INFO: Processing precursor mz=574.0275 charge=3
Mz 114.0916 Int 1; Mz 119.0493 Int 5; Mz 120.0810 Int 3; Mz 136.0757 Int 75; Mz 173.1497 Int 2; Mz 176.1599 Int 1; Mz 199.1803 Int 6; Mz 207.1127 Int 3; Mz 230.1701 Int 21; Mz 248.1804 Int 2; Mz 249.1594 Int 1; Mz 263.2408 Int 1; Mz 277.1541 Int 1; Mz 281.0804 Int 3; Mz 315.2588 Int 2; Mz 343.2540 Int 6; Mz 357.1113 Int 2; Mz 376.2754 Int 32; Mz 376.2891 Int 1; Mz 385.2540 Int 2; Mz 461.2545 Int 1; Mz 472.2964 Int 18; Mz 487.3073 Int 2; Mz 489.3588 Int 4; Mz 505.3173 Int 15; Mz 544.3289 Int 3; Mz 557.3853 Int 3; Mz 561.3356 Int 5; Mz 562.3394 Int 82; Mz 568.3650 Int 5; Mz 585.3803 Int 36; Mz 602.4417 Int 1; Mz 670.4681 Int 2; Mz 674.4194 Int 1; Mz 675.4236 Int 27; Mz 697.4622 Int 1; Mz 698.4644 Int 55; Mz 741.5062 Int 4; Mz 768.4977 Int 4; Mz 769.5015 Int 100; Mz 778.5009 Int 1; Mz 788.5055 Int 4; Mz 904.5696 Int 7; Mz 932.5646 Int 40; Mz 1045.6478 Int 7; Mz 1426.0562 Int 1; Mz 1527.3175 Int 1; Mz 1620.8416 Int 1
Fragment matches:
136.0757,Y immonium
230.1701,cleaved tag
249.1594,int YL-CO
277.1541,int YL
315.2588,a1
343.2540,b1
376.2754,y1
472.2964,b2
487.3073,y2-H2O
505.3173,y2
544.3289,y3-H2O
557.3853,a3
562.3394,y3
585.3803,b3
670.4681,a4
675.4236,y4
698.4644,b4
741.5062,a5
769.5015,b5
788.5055,y5
904.5696,a6
932.5646,b6
1045.6478,b7
Possible sequences:
1. (+229.16)-LELLAYLLGEK(+229.16), confident, 99%
Formula: C76[13C]8H140N14[15N]2O21; Calculated monoisotopic mass: 1719.0588 Da; Precursor mass error: +1.1 ppm; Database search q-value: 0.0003; Protein's organism: Mus musculus; Order not fixed by the main ion series: none

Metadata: The sample originates from Mus musculus. Experimental condition: strain: C57BL/6J; material: heart left ventricle. Proteolysis: trypsin. Instrument and fragmentation method: Q Exactive, HCD.